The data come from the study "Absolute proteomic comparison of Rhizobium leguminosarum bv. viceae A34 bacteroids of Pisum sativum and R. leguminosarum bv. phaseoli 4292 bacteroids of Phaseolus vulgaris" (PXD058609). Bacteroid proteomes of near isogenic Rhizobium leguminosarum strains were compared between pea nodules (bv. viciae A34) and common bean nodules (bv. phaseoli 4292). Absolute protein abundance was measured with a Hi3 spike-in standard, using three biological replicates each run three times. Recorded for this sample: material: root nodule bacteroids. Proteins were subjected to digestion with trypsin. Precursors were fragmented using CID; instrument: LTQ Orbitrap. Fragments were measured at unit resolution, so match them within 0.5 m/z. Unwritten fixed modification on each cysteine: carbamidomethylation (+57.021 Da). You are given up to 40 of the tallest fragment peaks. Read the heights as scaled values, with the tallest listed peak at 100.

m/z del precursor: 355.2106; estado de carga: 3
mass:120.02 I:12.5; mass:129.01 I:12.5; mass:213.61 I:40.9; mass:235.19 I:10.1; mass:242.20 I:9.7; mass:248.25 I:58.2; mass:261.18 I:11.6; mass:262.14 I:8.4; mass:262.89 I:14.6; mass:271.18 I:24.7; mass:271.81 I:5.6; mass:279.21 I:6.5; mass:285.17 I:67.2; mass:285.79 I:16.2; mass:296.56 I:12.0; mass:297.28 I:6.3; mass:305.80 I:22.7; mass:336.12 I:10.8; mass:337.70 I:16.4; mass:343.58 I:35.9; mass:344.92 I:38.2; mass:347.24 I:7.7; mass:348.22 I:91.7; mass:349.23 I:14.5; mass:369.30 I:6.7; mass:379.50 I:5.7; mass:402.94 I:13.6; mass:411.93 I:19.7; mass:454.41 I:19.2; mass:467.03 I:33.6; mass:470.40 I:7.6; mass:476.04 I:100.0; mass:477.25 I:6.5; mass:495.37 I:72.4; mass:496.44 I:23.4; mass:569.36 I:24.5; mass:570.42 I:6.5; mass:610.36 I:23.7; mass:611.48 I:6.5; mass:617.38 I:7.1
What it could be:
#1 LKLVDFSNK (prob. 99%)
PTMs: none; Theoretical neutral mass: 1062.6073 Da; Error: +2.5 ppm; Matched intensity: 61%; Measured neutral mass: 1062.610 Da
Interpreted peaks:
mass:120.02 I:12.5 id:immonium F; mass:129.01 I:12.5 id:unknown; mass:213.61 I:40.9 id:unknown; mass:235.19 I:10.1 id:unknown; mass:242.20 I:9.7 id:b2; mass:248.25 I:58.2 id:y4++; mass:261.18 I:11.6 id:y2; mass:262.14 I:8.4 id:unknown; mass:262.89 I:14.6 id:unknown; mass:271.18 I:24.7 id:unknown; mass:271.81 I:5.6 id:unknown; mass:279.21 I:6.5 id:unknown; mass:285.17 I:67.2 id:b5++; mass:285.79 I:16.2 id:unknown; mass:296.56 I:12.0 id:unknown; mass:297.28 I:6.3 id:unknown; mass:305.80 I:22.7 id:y5++; mass:336.12 I:10.8 id:unknown; mass:337.70 I:16.4 id:unknown; mass:343.58 I:35.9 id:unknown; mass:344.92 I:38.2 id:unknown; mass:347.24 I:7.7 id:unknown; mass:348.22 I:91.7 id:y3; mass:349.23 I:14.5 id:unknown; mass:369.30 I:6.7 id:unknown; mass:379.50 I:5.7 id:unknown; mass:402.94 I:13.6 id:unknown; mass:411.93 I:19.7 id:y7++; mass:454.41 I:19.2 id:b4; mass:467.03 I:33.6 id:unknown; mass:470.40 I:7.6 id:unknown; mass:476.04 I:100.0 id:y8++; mass:477.25 I:6.5 id:unknown; mass:495.37 I:72.4 id:y4; mass:496.44 I:23.4 id:y4 isotope; mass:569.36 I:24.5 id:b5; mass:570.42 I:6.5 id:b5 isotope; mass:610.36 I:23.7 id:y5; mass:611.48 I:6.5 id:y5 isotope; mass:617.38 I:7.1 id:unknown